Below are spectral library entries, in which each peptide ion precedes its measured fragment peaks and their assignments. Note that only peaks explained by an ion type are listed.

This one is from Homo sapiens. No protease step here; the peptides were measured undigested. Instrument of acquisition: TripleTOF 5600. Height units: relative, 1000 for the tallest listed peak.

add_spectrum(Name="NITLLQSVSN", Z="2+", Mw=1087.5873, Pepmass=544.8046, mz=[133.061, 200.140, 202.085, 215.139, 220.091, 228.138, 311.172, 319.160, 388.186, 406.195, 424.253, 442.258, 537.341, 538.335, 555.351, 647.341, 665.374, 683.424, 743.396, 752.405, 851.503, 869.500, 956.571], rel=[266, 272, 139, 195, 1000, 177, 719, 151, 118, 353, 734, 245, 280, 110, 612, 230, 93, 188, 97, 97, 150, 104, 108], ion=["y1", "a2", "y2-H2O", "IT internal", "y2", "b2", "b3-H2O", "y3", "y4-H2O", "y4", "b4-H2O", "b4", "b5-H2O", "b5-NH3", "b5", "y6", "b6-H2O", "b6", "y7-NH3", "b7-H2O", "b8-H2O", "b8", "b9"])
Assignment confidence: 0.99

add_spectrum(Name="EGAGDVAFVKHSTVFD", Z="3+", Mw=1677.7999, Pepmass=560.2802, mz=[120.081, 134.044, 169.059, 219.113, 240.096, 244.090, 272.124, 281.114, 297.114, 412.145, 511.217, 554.272, 582.252, 625.331, 682.847, 705.315, 746.883, 1079.557, 1150.585, 1249.655, 1364.717, 1380.694, 1421.704, 1492.721, 1527.772], rel=[1000, 381, 126, 102, 293, 269, 251, 641, 215, 820, 259, 391, 131, 388, 332, 126, 121, 183, 306, 350, 124, 326, 952, 221, 433], ion=["imm(F)", "y1", "b2-H2O", "AF internal", "b3-H2O", "AGD internal", "GDV internal", "y2", "b4-H2O", "b5-H2O", "b6-H2O", "parent-H2O^3", "b7-H2O", "y11^2", "y12^2", "y6", "y14^2", "y9", "y10", "y11", "y12", "b14-H2O", "y13", "y14", "b15-H2O"])
Assignment confidence: 0.99

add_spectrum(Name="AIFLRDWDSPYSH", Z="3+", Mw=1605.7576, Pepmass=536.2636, mz=[110.070, 156.077, 157.132, 185.126, 225.096, 243.105, 243.113, 406.176, 503.228, 573.243, 581.744, 590.262, 703.309, 711.824, 712.321, 1275.583, 1422.658, 1535.703, 1606.747], rel=[165, 97, 486, 130, 69, 228, 156, 52, 91, 84, 57, 69, 71, 398, 616, 142, 1000, 55, 94], ion=["imm(H)", "y1", "a2", "b2", "y2-H2O", "y2", "y4-H2O^2", "y3", "y4", "y9-NH3^2", "y9^2", "y5", "y11-NH3^2", "y11^2", "y11^2 iso1", "y10", "y11", "y12", "parent"])
Assignment confidence: 0.99